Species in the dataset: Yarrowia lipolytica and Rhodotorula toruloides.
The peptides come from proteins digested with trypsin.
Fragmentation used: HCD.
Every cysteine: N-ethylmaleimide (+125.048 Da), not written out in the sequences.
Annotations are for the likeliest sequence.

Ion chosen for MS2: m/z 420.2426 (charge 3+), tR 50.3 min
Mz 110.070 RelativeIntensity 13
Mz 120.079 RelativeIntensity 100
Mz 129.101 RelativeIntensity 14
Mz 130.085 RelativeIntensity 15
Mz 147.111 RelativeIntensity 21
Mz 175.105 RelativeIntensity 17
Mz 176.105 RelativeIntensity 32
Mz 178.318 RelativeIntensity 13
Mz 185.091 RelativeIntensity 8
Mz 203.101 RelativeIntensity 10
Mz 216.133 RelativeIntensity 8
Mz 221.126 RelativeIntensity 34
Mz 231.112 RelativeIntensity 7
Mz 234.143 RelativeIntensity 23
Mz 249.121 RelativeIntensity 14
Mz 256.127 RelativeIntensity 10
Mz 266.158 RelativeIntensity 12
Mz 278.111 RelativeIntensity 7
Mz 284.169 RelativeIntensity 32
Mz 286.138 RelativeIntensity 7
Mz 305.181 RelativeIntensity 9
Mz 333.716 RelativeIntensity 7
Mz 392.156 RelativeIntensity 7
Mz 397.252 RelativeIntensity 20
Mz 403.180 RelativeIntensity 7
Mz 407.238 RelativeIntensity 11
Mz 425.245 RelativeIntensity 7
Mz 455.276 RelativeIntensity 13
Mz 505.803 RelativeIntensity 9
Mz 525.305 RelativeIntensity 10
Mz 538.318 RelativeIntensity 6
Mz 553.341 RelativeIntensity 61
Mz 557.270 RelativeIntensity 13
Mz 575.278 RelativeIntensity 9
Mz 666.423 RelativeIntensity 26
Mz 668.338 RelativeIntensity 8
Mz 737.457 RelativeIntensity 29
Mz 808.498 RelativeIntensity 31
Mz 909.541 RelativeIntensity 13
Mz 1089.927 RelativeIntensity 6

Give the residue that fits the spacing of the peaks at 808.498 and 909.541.
The residue matching the gap of 101.043 is threonine (T), residue mass 101.048.

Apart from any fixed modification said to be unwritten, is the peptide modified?
Modifications to report: none.

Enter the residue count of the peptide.
Number of residues: 12.

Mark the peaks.
147.111: y1+ +K, 284.169: y2+ +H, 397.252: y3+ +I, 553.341: y5+ +GV, 666.423: y6+ +L, 333.716: y6++, 737.457: y7+ +A, 808.498: y8+ +A, 909.541: y9+ +T, 455.276: y9++, 505.803: y10++ +T, 249.121: b2+ +FT, 129.101: y1-H2O+, 130.085: y1-NH3+, 266.158: y2-H2O+, 231.112: b2-H2O+, 575.278: b6-H2O+, 221.126: a2+, 175.105: internal TT-CO, 185.091: internal TT-H2O, 203.101: internal TT, 407.238: internal GVIH, 110.070: H immonium, 120.079: F immonium

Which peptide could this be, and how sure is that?
FTTTAALGVIHK
Chance of being right: 99%

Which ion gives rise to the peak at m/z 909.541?
That peak, m/z 909.541, is y9+: the last 9 residues (TAALGVIHK), charge 1+.

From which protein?
26S proteasome regulatory subunit RPN2 (FGENESH: predicted gene_3.233, A0A0K3CFE6, Rhodotorula toruloides), residues 404 to 415 (shared; other genes: 2).

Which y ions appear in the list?
y1, y2, y3, y5, y6, y7, y8, y9 and y10.